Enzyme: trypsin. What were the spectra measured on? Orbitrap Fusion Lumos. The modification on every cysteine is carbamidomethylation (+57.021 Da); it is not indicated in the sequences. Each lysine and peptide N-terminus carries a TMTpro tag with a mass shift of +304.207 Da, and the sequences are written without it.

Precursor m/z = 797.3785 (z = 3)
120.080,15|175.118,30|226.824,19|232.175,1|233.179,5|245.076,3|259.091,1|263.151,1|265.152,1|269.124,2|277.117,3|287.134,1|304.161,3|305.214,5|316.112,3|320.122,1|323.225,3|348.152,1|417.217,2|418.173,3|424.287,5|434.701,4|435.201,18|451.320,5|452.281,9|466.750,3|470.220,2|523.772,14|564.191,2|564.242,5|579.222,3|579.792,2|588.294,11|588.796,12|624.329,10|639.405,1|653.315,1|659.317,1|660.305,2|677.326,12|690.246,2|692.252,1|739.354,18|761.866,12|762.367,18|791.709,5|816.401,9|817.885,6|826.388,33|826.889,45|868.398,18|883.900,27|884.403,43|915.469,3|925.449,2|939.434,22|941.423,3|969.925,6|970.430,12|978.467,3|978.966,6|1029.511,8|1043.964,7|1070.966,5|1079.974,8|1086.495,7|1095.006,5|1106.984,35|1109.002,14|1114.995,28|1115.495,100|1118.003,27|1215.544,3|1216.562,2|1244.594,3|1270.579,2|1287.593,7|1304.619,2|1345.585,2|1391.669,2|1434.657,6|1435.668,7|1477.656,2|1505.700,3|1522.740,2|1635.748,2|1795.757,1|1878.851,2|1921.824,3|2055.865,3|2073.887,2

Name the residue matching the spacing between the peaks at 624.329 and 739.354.
Observed difference: 115.025. Matching residue: aspartate (D). Residue mass: 115.027.

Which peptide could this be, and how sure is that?
FGDDEAFEENVRLEMER, 99%

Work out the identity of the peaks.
{"175.118": "y_1", "304.161": "y_2", "435.201": "y_3", "564.242": "y_4", "677.326": "y_5", "417.217": "y_6^2", "466.750": "y_7^2", "523.772": "y_8^2", "588.294": "y_9^2", "1304.619": "y_10", "761.866": "y_12^2", "826.388": "y_13^2", "883.900": "y_14^2", "941.423": "y_15^2", "969.925": "y_16^2", "452.281": "b_1", "624.329": "b_3", "739.354": "b_4", "868.398": "b_5", "939.434": "b_6", "1086.495": "b_7", "1215.544": "b_8", "978.467": "b_14^2", "287.134": "y_2-NH3", "418.173": "y_3-NH3", "659.317": "y_5-H2O", "660.305": "y_5-NH3", "816.401": "y_6-NH3", "915.469": "y_7-NH3", "1029.511": "y_8-NH3", "1287.593": "y_10-NH3", "1434.657": "y_11-NH3", "1505.700": "y_12-NH3", "1921.824": "y_16-NH3", "424.287": "a_1", "245.076": "internal DE", "259.091": "internal EE", "277.117": "internal FE", "316.112": "internal DEA", "348.152": "internal EAF", "120.080": "imm(F)", "305.214": "cleaved tag", "588.796": "y_9^2+i", "762.367": "y_12^2+i", "826.889": "y_13^2+i", "884.403": "y_14^2+i", "970.430": "y_16^2+i", "978.966": "b_14^2+i", "1435.668": "y_11-NH3+i"}

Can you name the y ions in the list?
y1, y2, y3, y4, y5, y6, y7, y8, y9, y10, y12, y13, y14, y15 and y16.